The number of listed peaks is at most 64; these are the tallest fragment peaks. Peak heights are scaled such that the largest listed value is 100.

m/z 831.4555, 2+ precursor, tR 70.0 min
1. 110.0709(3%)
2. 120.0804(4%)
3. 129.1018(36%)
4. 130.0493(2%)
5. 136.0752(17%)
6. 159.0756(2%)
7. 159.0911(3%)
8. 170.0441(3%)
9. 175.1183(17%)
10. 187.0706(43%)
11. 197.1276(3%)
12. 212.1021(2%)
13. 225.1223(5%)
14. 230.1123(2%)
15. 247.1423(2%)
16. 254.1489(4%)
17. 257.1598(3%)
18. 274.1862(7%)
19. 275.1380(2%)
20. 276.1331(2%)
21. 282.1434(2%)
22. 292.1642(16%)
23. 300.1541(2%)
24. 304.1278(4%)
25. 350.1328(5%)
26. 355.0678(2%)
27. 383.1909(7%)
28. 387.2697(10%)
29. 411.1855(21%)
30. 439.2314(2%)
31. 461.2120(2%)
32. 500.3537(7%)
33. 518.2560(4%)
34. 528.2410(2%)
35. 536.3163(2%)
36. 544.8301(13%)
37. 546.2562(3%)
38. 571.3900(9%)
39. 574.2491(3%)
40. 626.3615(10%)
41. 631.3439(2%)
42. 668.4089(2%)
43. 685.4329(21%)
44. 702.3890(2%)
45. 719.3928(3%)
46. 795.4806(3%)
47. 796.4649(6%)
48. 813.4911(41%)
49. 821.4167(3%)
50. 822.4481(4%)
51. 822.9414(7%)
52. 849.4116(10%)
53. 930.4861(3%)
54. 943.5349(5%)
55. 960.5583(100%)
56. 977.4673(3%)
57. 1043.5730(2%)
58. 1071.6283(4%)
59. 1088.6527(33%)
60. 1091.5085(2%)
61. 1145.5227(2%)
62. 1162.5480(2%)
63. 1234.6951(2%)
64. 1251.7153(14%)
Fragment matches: y(1)+ +R 175.1183; y(2)+ +V 274.1862; y(3)+ +L 387.2697; y(4)+ +L 500.3537; y(5)+ +A 571.3900; y(6)+ +N 685.4329; y(7)+ +Q 813.4911; y(8)+ +F 960.5583; y(9)+ +K 1088.6527; y(9)++ 544.8301; y(10)+ +Y 1251.7153; y(10)++ 626.3615; y(12)++ +GE 719.3928; b(2)+ +(pyro)-QL 225.1223; b(3)+ +G 282.1434; b(4)+ +E 411.1855; b(5)+ +Y 574.2491; b(7)+ +KF 849.4116; b(8)+ +Q 977.4673; b(9)+ +N 1091.5085; b(9)++ 546.2562; b(10)+ +A 1162.5480; y(2)-NH3+ 257.1598; y(6)-NH3+ 668.4089; y(7)-NH3+ 796.4649; y(8)-NH3+ 943.5349; y(9)-NH3+ 1071.6283; y(9)-NH3++ 536.3163; y(10)-NH3+ 1234.6951; b(10)-NH3+ 1145.5227; a(2)+ 197.1276; a(3)+ 254.1489; a(4)+ 383.1909; a(7)+ 821.4167; p-H2O++ 822.4481; p-NH3++ 822.9414; int GE-CO 159.0756; int GE 187.0706; int FQ 276.1331; int YK 292.1642; int LGE 300.1541; int GEY 350.1328; int YKF 439.2314; int FQNA 461.2120; imm F 120.0804; imm Y 136.0752
Candidates, best first:
* (pyro)-QLGEYKFQNALLVR, 0.99
Modifications: cyclisation to pyroglutamate on the N-terminus | Elemental formula: C77H120N20O21 | Bonds covered: 12 of 13 | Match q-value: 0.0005 | From protein: Albumin (ALB, P02768) | Location: 421-434 | Taxon: Homo sapiens | Observed mass: 1660.896 Da | Order taken from the database: Q1-L2

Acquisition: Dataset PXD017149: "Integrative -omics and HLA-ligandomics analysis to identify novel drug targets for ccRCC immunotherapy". Sampled organism(s): Homo sapiens. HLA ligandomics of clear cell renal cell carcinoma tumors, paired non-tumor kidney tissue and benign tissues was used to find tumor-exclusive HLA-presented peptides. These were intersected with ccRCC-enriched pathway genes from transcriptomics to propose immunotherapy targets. Sample conditions: material: tumor tissue; clinical group: clear cell renal cell carcinoma; extract: HLA class II peptides (Tü39 and L243 immunoprecipitation). No protease digestion was performed before the peptides were measured. The mass spectrometer used was LTQ Orbitrap, with HCD as the fragmentation method.